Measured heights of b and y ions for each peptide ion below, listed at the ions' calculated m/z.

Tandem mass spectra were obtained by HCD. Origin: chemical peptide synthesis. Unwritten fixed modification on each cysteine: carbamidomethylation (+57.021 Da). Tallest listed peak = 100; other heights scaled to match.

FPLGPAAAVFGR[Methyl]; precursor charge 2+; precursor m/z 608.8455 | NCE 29
1. (189.135 : 2) y1
2. (245.128 : 35) b2
3. (246.156 : 2) y2
4. (358.213 : 13) b3
5. (393.224 : 5) y3
6. (401.732 : 14) y8++
7. (415.234 : 23) b4
8. (430.243 : 7) y9++
9. (486.785 : 4) y10++
10. (492.293 : 8) y4
11. (535.311 : 83) y11++
12. (563.330 : 16) y5
13. (583.324 : 3) b6
14. (634.367 : 14) y6
15. (654.361 : 3) b7
16. (705.404 : 7) y7
17. (725.398 : 2) b8
18. (802.457 : 67) y8
19. (824.466 : 2) b9
20. (859.478 : 100) y9
21. (972.562 : 52) y10
22. (1069.615 : 4) y11

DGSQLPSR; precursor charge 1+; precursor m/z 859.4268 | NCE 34
1. (175.119 : 13) y1
2. (359.204 : 18) y3
3. (388.146 : 14) b4
4. (472.288 : 5) y4
5. (501.230 : 5) b5
6. (687.378 : 2) y6
7. (744.400 : 100) y7

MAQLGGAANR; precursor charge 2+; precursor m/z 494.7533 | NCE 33
1. (175.119 : 5) y1
2. (203.085 : 12) b2
3. (273.143 : 3) y6++
4. (289.162 : 4) y2
5. (331.143 : 38) b3
6. (360.199 : 9) y3
7. (393.714 : 2) y8++
8. (429.233 : 1) y9++
9. (431.236 : 6) y4
10. (444.228 : 3) b4
11. (488.258 : 17) y5
12. (501.249 : 1) b5
13. (545.279 : 100) y6
14. (658.363 : 52) y7
15. (786.422 : 13) y8
16. (857.459 : 7) y9